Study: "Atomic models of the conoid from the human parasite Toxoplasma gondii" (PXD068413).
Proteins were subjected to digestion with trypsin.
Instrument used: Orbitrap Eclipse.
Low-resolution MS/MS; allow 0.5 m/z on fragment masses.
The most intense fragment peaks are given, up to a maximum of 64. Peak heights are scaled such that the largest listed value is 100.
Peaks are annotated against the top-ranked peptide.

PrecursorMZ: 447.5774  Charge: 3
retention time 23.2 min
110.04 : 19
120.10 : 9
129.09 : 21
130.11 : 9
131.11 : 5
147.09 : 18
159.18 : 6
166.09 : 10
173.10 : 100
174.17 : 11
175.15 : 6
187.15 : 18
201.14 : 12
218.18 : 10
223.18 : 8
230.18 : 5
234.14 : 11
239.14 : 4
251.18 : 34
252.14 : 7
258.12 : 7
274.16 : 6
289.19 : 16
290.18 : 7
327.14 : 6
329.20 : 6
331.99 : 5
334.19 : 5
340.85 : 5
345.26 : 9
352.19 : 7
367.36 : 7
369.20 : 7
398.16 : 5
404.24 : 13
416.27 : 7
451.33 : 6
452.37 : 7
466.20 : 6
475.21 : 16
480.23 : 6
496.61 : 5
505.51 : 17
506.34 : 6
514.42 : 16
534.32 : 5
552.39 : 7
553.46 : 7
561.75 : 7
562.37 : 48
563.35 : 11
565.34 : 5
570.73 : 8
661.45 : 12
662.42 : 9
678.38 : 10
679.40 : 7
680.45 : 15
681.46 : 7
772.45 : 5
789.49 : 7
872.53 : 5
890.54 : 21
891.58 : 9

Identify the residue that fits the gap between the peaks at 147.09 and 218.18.
With a residue mass of 71.04, alanine (A) matches the gap of 71.09.

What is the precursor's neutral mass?
Multiplying (m/z − 1.00728) by 3 gives a neutral mass of 1339.710 Da.

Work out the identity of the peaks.
110.04: immonium H
129.09: y1-H2O
147.09: y1
173.10: a2
201.14: b2
218.18: y2
289.19: y3
340.85: b6²⁺
404.24: y4
451.33: b4
475.21: y5
505.51: y10-H2O²⁺
514.42: y10²⁺
534.32: b5-H2O
552.39: b5
562.37: y6 or b11²⁺
570.73: y11²⁺
661.45: y7
680.45: b6
681.46: b6+i
789.49: y8
890.54: y9
891.58: y9+i

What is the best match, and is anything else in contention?
#1 SLLHTQVSADAAK (0.99)